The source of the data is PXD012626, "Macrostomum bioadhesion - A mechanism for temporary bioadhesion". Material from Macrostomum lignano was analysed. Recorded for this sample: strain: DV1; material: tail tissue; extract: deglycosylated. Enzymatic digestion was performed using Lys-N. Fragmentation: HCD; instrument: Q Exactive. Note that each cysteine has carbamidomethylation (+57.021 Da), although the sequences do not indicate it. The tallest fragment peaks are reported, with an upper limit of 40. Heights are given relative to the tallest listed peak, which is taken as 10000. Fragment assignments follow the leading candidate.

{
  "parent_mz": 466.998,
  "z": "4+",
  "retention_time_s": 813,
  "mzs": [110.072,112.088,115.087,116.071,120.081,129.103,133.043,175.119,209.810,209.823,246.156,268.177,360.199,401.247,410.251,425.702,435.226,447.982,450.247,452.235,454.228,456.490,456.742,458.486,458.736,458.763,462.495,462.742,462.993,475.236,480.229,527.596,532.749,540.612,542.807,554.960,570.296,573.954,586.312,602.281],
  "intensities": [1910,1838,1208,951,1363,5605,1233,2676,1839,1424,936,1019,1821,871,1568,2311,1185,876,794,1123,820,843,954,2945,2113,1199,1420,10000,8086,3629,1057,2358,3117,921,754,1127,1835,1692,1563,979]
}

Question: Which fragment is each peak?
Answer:
175.12: y1 +R
246.16: y2 +A
360.20: y3 +N
425.70: y7^2
475.24: y8^2 +V
532.75: y9^2 +D
527.60: y13^3
401.25: b6^2
458.76: b7^2 +D
540.61: b13^3
586.31: y5-17
602.28: y10-17^2
268.18: b2-17
450.25: b7-17^2
542.81: b9-18^2
462.50: prec-18^4
462.74: prec-17^4
112.09: immonium R-17
120.08: immonium F
133.04: immonium C(cam)
462.99: prec-17^4 13C

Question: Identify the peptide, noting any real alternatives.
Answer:
1) KRFVNRDVSCSRNAR (0.99)

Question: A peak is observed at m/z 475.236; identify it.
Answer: It is y8^2 at m/z 475.236: the last 8 residues (VSCSRNAR), charge 2+.

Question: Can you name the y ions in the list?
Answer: y1, y2, y3, y7, y8, y9 and y13.

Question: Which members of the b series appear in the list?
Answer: b6, b7 and b13.

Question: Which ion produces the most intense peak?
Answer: m/z 462.742 is identified as prec-17^4, representing the whole peptide after loss of ammonia.